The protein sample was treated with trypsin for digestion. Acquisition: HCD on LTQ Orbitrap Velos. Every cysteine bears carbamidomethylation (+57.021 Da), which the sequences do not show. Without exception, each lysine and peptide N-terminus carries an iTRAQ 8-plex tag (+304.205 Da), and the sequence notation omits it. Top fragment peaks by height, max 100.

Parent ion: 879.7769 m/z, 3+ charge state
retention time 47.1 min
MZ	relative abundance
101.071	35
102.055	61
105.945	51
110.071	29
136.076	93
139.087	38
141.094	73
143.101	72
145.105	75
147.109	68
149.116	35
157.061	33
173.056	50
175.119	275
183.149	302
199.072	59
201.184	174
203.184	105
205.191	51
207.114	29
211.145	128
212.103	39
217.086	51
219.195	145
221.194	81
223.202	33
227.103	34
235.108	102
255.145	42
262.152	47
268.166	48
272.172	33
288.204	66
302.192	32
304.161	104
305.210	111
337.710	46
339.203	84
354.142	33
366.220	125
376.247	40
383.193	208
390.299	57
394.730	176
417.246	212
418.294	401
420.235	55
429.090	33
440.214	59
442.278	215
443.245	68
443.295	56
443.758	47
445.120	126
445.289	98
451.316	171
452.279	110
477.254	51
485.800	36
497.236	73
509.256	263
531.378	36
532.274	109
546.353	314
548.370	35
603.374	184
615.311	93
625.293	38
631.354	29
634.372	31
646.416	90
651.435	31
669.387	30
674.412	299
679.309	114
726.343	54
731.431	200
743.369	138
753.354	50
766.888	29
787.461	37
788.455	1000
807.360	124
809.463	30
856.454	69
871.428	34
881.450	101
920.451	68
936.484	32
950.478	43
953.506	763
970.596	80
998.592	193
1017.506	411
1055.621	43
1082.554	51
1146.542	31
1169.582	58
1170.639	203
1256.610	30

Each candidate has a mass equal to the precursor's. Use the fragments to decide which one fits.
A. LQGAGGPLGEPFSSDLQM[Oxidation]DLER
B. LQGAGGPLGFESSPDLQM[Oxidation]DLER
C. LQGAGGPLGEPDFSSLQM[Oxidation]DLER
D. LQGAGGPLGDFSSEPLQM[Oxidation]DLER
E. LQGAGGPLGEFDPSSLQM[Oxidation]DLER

D: LQGAGGPLGDFSSEPLQM[Oxidation]DLER. Ion matches (b and y): 15 for A, 15 for B, 15 for C, 19 for D and 15 for E.

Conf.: 99%
Fragment assignments:
  101.071 immonium Q
  102.055 immonium E
  173.056 GD internal
  175.119 y1
  183.149 PL-CO internal
  207.114 FS-CO internal
  211.145 PL internal
  212.103 GGP internal
  227.103 EP internal
  235.108 FS internal
  268.166 GPL internal
  304.161 y2
  305.210 cleaved tag
  339.203 PLQ internal
  383.193 PLGD internal
  390.299 a1
  417.246 y3
  418.294 b1
  477.254 y8-CH4SO++
  509.256 y8++
  532.274 y4
  546.353 b2
  603.374 b3
  615.311 y5-CH4SO
  646.416 a4
  674.412 b4
  679.309 y5
  731.431 b5
  743.369 y6-CH4SO
  788.455 b6
  807.360 y6
  856.454 y7-CH4SO
  920.451 y7
  953.506 y8-CH4SO
  970.596 a8
  998.592 b8
  1017.506 y8
  1055.621 b9
  1082.554 y9-CH4SO
  1146.542 y9
  1169.582 y10-CH4SO
  1170.639 b10
  1256.610 y11-CH4SO